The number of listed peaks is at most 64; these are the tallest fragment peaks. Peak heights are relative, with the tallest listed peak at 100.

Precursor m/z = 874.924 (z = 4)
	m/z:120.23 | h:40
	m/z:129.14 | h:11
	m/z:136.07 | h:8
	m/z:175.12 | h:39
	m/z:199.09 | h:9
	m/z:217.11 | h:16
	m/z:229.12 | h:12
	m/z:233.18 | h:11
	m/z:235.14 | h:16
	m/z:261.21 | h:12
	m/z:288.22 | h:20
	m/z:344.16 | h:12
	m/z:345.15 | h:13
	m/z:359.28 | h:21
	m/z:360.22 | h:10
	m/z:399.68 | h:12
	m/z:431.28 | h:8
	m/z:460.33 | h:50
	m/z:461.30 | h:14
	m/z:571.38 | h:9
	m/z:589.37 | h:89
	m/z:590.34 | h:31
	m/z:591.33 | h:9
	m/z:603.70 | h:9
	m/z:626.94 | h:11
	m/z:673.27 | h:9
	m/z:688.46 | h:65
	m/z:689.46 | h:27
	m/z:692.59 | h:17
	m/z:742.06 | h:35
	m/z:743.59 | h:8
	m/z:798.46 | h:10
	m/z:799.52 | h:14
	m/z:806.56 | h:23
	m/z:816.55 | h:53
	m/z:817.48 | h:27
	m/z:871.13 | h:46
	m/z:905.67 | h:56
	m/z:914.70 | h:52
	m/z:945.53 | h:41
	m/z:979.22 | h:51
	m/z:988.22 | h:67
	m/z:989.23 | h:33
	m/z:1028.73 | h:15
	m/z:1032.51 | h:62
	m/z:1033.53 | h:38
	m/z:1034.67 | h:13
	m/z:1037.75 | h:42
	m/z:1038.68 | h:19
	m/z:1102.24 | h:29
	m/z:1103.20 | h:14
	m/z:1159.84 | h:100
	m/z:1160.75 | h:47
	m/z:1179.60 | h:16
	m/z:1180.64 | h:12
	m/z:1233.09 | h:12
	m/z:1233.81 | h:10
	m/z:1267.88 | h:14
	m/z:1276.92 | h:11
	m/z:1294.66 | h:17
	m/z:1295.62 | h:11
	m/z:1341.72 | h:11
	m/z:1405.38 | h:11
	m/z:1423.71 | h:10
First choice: LFVAHKQEGNQMVEESFVEDFSEQVETAIR
How sure: almost certain, 99%
PTMs: none | Calculated mass: 3495.6616 Da | Intensity explained: 81% | Cleavages seen: 20 of 29 | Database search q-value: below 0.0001 | Precursor neutral mass: 3495.667 Da | Stretches of unproven order: L1-F2, V3-A4, H5-Q11
Fragment assignments: imm(F) 120.23, y1 175.12, a2 233.18, b2 261.21, y2 288.22, y3 359.28, b4 431.28, y4 460.33, y4 isotope 461.30, y5-H2O 571.38, y5 589.37, y5 isotope 590.34, b11^2+ 626.94, y6 688.46, y6 isotope 689.46, b12^2+ 692.59, b13^2+ 742.06, y7-H2O 798.46, y7-NH3 799.52, b14^2+ or b7-H2O 806.56, y7 816.55, y7 isotope 817.48, b15^2+ 871.13, b16-H2O^2+ 905.67, b16^2+ 914.70, y8 945.53, b17-H2O^2+ 979.22, b17^2+ 988.22, b18-H2O^2+ 1028.73, y9 1032.51, y9 isotope 1033.53, b18^2+ 1037.75, b19^2+ 1102.24, b20^2+ 1159.84, y10 1179.60, y10 isotope 1180.64, b21^2+ 1233.09, b22^2+ 1276.92, y11 1294.66, y11 isotope 1295.62, b24^2+ 1405.38, y12 1423.71

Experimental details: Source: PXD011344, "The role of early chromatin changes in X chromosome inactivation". Sample source (organism): Mus musculus. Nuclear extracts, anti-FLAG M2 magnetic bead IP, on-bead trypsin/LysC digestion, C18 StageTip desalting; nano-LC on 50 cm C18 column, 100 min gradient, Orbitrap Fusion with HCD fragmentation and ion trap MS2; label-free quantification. Sample conditions: strain: TX1072 female embryonic stem cell line or derived clone; material: embryonic stem cell nuclear extract; extract: anti-FLAG immunoprecipitation, on-bead digest. Proteins were digested with trypsin. The instrument in this experiment was Orbitrap Fusion; ions were fragmented by HCD. MS2 resolution: low (0.5 m/z tolerance).